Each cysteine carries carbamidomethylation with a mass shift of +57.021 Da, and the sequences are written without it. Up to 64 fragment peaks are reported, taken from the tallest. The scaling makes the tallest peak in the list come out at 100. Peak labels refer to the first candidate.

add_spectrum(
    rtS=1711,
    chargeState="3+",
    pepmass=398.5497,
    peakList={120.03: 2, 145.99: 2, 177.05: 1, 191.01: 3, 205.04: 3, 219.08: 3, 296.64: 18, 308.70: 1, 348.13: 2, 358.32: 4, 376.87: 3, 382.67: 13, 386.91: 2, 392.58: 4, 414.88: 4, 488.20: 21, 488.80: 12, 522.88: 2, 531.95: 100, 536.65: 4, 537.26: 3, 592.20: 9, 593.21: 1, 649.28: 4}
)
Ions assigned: 358.32 -> y6^2 | 414.88 -> y7^2 | 488.20 -> y8^2 | 531.95 -> y9^2 | 219.08 -> b2 | 522.88 -> y9-H2O^2 | 191.01 -> a2 | 392.58 -> precursor-H2O^3 | 120.03 -> F immonium
Sequence: MSFLVSKPER
Confidence in the match: 0.99
Modified residues: none | Elemental formula: C53H88N14O15S | Calculated monoisotopic mass: 1192.6274 Da | Matched intensity: 65% | Precursor neutral mass: 1192.627 Da

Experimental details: Recorded for this sample: run type: standard; material: synthetic tryptic peptide pool. Acquisition: CID on Orbitrap Fusion ETD. The fragment scans are low resolution (about ±0.5 m/z). No biological sample was used; the peptides were synthesised.